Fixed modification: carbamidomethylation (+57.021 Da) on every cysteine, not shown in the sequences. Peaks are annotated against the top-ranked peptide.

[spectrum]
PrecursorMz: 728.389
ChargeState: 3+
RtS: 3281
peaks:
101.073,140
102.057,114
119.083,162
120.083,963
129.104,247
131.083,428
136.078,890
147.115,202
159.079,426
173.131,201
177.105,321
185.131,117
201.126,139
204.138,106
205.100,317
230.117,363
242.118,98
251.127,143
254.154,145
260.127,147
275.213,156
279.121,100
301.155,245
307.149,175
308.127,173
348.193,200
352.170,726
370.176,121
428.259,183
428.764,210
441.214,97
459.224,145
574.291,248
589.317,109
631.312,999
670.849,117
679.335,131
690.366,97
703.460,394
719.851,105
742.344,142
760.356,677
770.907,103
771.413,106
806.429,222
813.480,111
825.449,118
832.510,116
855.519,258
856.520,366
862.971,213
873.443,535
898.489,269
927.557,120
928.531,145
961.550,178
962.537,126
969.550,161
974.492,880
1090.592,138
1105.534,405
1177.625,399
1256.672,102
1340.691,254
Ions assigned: 147.115 y1+ +K, 275.213 y2+ +K, 703.460 y6+, 832.510 y7+ +E, 961.550 y8+ +E, 1090.592 y9+ +E, 1177.625 y10+ +S, 589.317 y10++, 1340.691 y11+ +Y, 670.849 y11++, 770.907 y13++ +SL, 806.429 y14++ +A, 862.971 y15++ +I, 898.489 y16++ +A, 159.079 b2+ +SA, 260.127 b3+ +T, 459.224 b5+ +QA, 129.104 y1-H2O+, 242.118 b3-H2O+, 370.176 b4-H2O+, 441.214 b5-H2O+, 131.083 a2+, 301.155 internal-ATQ, 101.073 imm(Q), 102.057 imm(E), 120.083 imm(F), 136.078 imm(Y), 771.413 y13++ iso1
Match: SATQAIASLYSEEEPAFLKK
How sure: confident, 99%
Chemical formula: C98H155N23O33; Calculated monoisotopic mass: 2182.1158 Da; Intensity explained: 43%; Backbone bonds with an ion: 14 of 19; Protein: MapZ extracellular domain-containing protein (BTBSAS_10020, A0A2X0QWI5); Location: 69-88; Taxon: Brochothrix thermosphacta; Precursor neutral mass: 2182.145 Da; Order not shown by the fragments: S1-A2, S8-L9, P15-L18
Probable second peptide in the scan: GFFMTLEGPEGSGK (2+), giving 204.138 y2+, 205.100 b2+, 348.193 y4+, 352.170 b3+, 574.291 y6+, 631.312 y7+, 760.356 y8+, 873.443 y9+, 974.492 y10+, 1105.534 y11+

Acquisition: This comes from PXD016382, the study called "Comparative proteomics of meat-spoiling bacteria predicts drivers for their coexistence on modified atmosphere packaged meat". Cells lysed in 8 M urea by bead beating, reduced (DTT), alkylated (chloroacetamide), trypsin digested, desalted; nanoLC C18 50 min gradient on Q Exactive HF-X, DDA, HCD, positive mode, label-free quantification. Conditions of this sample: material: bacterial cells; medium: meat simulation medium; time: exponential growth phase. Proteins were subjected to digestion with trypsin. Note that the data were acquired on Q Exactive HF-X with HCD fragmentation.